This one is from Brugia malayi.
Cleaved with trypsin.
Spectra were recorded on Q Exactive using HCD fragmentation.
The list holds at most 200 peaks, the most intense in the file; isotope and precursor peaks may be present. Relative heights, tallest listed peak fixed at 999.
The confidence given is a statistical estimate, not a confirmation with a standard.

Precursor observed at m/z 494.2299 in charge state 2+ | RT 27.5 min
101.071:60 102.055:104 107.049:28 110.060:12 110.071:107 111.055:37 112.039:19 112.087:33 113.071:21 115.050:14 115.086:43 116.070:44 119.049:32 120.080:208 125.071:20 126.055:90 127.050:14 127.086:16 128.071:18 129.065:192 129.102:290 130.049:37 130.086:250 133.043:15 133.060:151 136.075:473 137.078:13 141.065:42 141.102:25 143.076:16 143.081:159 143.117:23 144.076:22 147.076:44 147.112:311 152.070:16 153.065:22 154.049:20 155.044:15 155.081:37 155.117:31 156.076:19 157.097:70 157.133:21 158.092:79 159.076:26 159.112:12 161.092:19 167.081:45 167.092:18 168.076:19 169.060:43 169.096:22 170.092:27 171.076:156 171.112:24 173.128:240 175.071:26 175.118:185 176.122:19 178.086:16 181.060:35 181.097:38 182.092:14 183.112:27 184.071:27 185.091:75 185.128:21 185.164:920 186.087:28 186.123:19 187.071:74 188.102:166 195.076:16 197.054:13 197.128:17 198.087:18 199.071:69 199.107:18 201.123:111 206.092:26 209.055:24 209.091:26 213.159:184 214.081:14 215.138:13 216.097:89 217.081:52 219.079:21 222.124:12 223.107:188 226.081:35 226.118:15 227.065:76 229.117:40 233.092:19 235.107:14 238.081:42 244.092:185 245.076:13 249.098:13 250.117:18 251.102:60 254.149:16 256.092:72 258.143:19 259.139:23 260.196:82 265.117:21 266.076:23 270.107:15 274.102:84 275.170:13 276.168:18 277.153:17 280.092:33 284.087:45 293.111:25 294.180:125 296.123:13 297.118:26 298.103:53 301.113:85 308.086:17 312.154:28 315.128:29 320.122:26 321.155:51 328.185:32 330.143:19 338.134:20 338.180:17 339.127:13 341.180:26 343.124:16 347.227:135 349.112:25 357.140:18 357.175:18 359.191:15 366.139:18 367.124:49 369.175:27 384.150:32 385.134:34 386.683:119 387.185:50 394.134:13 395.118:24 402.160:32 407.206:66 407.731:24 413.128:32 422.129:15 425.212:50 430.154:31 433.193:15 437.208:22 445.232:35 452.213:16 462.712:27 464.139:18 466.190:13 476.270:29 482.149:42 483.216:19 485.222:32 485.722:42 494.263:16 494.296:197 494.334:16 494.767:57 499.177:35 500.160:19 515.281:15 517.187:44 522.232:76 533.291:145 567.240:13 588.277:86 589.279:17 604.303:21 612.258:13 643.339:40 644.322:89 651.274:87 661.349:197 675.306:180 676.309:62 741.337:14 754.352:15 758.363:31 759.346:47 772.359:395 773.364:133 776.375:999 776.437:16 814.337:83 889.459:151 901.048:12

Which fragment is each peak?
* 175.12 = y1
* 338.18 = y2
* 425.21 = y3
* 588.28 = y4
* 675.31 = y5
* 772.36 = y6
* 386.68 = y6++
* 437.21 = y7++
* 216.10 = b2
* 158.09 = y1-NH3
* 321.16 = y2-NH3
* 407.21 = y3-H2O
* 754.35 = y6-H2O
* 198.09 = b2-H2O
* 199.07 = b2-NH3
* 296.12 = b3-NH3
* 188.10 = a2
* 485.22 = precursor-H2O++
* 112.09 = imm. R-NH3
* 136.08 = imm. Y
* 137.08 = imm. Y isotope
* 176.12 = y1 isotope
* 387.19 = y6++ isotope
* 589.28 = y4 isotope
* 676.31 = y5 isotope
* 773.36 = y6 isotope

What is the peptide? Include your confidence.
{"NTPSYSYR": "95%"}

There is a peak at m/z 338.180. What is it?
Peak m/z 338.180 -> y2: the last 2 residues (YR), charge 1+.

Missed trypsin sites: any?
It has none.

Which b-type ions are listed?
b2.

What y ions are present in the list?
y1, y2, y3, y4, y5, y6 and y7.